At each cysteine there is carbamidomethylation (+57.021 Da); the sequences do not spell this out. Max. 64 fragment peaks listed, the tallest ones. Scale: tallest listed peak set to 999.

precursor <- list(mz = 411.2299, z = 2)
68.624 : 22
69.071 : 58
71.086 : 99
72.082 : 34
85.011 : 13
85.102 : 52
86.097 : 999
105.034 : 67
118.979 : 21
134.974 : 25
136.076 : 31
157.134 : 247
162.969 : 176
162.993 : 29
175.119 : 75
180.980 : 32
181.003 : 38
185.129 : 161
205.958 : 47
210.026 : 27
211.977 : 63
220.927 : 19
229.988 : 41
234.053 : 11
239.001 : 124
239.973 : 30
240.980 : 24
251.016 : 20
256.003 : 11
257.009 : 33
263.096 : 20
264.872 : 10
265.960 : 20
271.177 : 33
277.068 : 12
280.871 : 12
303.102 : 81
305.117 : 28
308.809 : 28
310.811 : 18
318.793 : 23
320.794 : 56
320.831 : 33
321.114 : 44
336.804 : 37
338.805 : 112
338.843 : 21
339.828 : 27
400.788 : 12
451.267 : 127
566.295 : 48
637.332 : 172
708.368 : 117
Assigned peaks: imm. L/I at 86.097, imm. Y at 136.076, a2 at 157.134, y1 at 175.119, b2 at 185.129, y2-NH3 at 271.177, y3 at 451.267, y4 at 566.295, y5 at 637.332, y6 at 708.368
Likeliest peptide: IAADYLR - very high, 99%
Formula: C37H60N10O11
Monoisotopic mass: 820.4443 Da
Mass error: +1.1 ppm
Cleavages seen: 5 of 6
Measured neutral mass: 820.445 Da
Residues the ladder does not order: Y5-L6

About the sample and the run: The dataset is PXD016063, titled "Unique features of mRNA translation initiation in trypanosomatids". Organisms in this study: Leishmania tarentolae and Trypanosoma cruzi strain CL Brener. Proteins precipitated with ammonium acetate in methanol, trypsin digested, analysed by nanoLC-MS/MS on a Q Exactive Plus with EASY-nLC 1000. Proteolysis: trypsin.